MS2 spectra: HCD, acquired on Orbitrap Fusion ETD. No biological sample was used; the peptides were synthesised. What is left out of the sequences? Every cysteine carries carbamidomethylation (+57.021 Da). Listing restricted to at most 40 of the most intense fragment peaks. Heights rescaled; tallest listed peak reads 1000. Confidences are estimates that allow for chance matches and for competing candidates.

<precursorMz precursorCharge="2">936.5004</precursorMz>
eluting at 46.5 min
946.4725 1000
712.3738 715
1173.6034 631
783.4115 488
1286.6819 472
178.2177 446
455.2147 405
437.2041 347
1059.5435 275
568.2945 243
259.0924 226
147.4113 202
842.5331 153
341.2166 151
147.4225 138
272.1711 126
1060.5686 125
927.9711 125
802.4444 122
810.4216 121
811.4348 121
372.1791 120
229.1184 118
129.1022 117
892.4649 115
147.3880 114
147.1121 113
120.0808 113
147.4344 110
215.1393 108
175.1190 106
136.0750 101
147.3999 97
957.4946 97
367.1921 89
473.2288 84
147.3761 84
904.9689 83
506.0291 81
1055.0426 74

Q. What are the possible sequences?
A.
1. EELTILNIYAPNTGAPR: near certain, 99%

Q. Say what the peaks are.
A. 175.1190 y1 | 272.1711 y2 | 712.3738 y7 | 783.4115 y8 | 946.4725 y9 | 1173.6034 y11 | 1286.6819 y12 | 259.0924 b2 | 372.1791 b3 | 473.2288 b4 | 455.2147 b4-H2O | 568.2945 b5-H2O | 215.1393 LT internal | 341.2166 ILN internal | 136.0750 imm Y

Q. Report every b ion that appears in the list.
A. b2, b3 and b4.

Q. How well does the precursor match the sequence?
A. The expected m/z is 936.4967, making the error +3.9 ppm.